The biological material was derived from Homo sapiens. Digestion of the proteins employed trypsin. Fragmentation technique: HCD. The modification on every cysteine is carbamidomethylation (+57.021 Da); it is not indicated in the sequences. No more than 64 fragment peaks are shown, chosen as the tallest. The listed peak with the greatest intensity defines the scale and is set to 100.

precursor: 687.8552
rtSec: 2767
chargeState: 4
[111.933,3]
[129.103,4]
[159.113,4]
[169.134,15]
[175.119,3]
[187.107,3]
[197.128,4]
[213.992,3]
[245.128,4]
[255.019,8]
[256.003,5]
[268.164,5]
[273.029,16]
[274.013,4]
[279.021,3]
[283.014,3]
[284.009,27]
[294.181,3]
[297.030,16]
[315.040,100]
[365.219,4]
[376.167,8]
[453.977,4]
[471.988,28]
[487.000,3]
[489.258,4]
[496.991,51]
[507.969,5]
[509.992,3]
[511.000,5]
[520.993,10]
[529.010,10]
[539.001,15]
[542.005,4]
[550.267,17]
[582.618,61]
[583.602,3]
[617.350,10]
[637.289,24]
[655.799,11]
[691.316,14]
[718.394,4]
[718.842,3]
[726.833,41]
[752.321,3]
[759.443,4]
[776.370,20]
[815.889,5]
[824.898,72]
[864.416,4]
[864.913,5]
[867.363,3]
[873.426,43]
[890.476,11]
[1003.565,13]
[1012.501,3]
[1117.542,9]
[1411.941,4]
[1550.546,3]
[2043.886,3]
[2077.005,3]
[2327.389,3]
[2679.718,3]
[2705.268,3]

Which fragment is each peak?
175.119 → y1
637.289 → y6
752.321 → y7
655.799 → y12++
691.316 → y13++
726.833 → y14++
776.370 → y15++
824.898 → y16++
873.426 → y17++
582.618 → y17+++
1117.542 → y21++
187.107 → b2
759.443 → b7
890.476 → b8
1003.565 → b9
815.889 → y16-H2O++
864.416 → y17-H2O++
864.913 → y17-NH3++
268.164 → b3-H2O
159.113 → a2
169.134 → internal PV-CO
197.128 → internal PV
245.128 → internal PF
294.181 → internal PPV
365.219 → internal PPVA
376.167 → internal PFM

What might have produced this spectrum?
  VSVTKPFMLPPVAASSLRN(deam)DSSSSNR - confident, 99%

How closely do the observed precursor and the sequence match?
The theoretical m/z is 687.8551, which gives an error of +0.2 ppm.

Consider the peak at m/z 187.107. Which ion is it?
Identity of m/z 187.107: b2 - the first 2 residues (VS), charge 1+.